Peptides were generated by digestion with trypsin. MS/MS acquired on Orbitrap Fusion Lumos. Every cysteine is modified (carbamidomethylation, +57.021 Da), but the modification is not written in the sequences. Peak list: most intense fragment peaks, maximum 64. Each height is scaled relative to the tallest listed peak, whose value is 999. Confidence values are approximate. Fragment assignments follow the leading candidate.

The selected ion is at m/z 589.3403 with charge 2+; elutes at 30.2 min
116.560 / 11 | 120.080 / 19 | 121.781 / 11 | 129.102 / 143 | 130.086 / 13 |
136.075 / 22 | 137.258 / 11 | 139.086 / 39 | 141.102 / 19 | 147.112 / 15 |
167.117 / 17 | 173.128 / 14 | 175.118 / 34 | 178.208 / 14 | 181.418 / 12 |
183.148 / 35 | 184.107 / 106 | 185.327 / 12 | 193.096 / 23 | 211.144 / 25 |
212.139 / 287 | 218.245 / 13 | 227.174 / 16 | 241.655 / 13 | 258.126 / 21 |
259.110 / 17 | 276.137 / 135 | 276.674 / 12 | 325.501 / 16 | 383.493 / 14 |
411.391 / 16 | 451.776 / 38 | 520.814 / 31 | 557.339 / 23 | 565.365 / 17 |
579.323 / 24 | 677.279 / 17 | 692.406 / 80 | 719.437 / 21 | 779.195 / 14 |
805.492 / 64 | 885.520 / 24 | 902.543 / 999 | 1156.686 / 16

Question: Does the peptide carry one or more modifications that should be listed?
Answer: Yes. Reportable: oxidation on M1.

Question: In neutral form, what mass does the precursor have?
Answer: Take the m/z, subtract 1.00728, multiply what remains by 2, and you get 1176.666 Da.

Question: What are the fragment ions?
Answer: 136.075 = immonium Y, 175.118 = y1, 183.148 = int(PI-CO), 211.144 = int(PI), 212.139 = b2-CH4SO, 227.174 = int(IL), 258.126 = b2-H2O, 259.110 = b2-NH3, 276.137 = b2, 451.776 = y7++, 557.339 = precursor-CH4SO++, 565.365 = int(PILQL), 579.323 = y4, 692.406 = y5, 805.492 = y6, 885.520 = y7-NH3, 902.543 = y7

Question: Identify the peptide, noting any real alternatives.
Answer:
1) M(ox)KPILQLYR (prob. 0.99)

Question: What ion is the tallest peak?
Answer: m/z 902.543 is identified as y7, representing the last 7 residues (PILQLYR), charge 1+.

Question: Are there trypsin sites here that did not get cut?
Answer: Missed cleavages: none.

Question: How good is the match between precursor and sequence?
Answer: theoretical_mz=589.3417; error=-2.4 ppm.